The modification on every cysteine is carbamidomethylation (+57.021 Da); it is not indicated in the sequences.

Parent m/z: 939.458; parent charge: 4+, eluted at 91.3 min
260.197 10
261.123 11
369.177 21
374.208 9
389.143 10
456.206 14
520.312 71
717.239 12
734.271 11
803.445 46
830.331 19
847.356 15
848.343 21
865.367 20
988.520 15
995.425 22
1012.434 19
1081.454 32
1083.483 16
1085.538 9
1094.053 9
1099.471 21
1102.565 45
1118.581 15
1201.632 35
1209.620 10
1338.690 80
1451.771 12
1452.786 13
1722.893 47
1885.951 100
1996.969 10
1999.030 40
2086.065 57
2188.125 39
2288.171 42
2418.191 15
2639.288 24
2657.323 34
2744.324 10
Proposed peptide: QYNSDGSLFSPAAETTSLYGDVIHVNGQPWPYLK 0.99
Modifications: none
Calculated monoisotopic mass: 3753.7951 Da
Intensity explained: 80%
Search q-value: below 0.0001
Species: Sordaria macrospora
Precursor neutral mass: 3753.803 Da
Interpreted peaks:
260.197 10 y2
261.123 11 PY internal
369.177 21 PAAE internal
374.208 9 PYL internal
389.143 10 b3-NH3
456.206 14 n/a
520.312 71 y4
717.239 12 n/a
734.271 11 b7-H2O
803.445 46 y6
830.331 19 n/a
847.356 15 b8-H2O
848.343 21 b8-NH3
865.367 20 b8
988.520 15 y8
995.425 22 n/a
1012.434 19 b9
1081.454 32 b10-H2O
1083.483 16 n/a
1085.538 9 y9-NH3
1094.053 9 y19++
1099.471 21 b10
1102.565 45 y9
1118.581 15 n/a
1201.632 35 y10
1209.620 10 n/a
1338.690 80 y11
1451.771 12 y12
1452.786 13 y12 13C
1722.893 47 y15
1885.951 100 y16
1996.969 10 n/a
1999.030 40 y17
2086.065 57 y18
2188.125 39 n/a
2288.171 42 y20
2418.191 15 n/a
2639.288 24 y24-NH3
2657.323 34 n/a
2744.324 10 n/a

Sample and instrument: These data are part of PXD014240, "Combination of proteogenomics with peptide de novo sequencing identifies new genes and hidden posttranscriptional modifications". Species sampled: Sordaria macrospora. Sample conditions: strain: R19027 (wild type); genotype: wild type; genome: PRJNA391581; material: mycelium; time: 7 days; medium: BMM liquid medium; method: trypsin digestion, pH 8. Digestion was done with trypsin.